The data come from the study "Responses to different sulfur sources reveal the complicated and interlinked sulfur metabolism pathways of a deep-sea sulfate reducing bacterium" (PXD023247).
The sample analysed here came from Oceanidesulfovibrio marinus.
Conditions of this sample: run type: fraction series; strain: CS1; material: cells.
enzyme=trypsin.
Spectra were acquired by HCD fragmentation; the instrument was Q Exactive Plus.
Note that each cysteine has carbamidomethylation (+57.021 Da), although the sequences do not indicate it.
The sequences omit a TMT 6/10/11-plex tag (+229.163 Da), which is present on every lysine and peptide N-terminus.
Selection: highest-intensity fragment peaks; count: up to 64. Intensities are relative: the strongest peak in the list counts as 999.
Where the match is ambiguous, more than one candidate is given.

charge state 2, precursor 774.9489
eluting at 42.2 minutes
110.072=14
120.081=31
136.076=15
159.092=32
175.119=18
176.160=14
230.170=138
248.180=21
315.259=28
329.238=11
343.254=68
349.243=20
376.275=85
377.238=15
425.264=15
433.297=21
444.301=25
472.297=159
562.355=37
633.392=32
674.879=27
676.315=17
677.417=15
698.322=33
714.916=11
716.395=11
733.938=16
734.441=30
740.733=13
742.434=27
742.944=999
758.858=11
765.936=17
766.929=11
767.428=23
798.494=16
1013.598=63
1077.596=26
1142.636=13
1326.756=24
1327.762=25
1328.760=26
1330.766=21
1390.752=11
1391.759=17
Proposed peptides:
1) LEPSM(+15.99)IAWK	99%
Chemical formula: C66[13C]8H119N13[15N]2O18S | Precursor mass error: +2.9 ppm | Backbone bonds with an ion: 5 of 8 | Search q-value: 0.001
Assignments:
159.092 imm W
230.170 tag ion
315.259 a1
343.254 b1
376.275 y1
444.301 a2
472.297 b2
562.355 y2
633.392 y3
742.944 precursor-64^2
765.936 precursor-18^2
1013.598 y7-64
1077.596 y7
1142.636 y8-64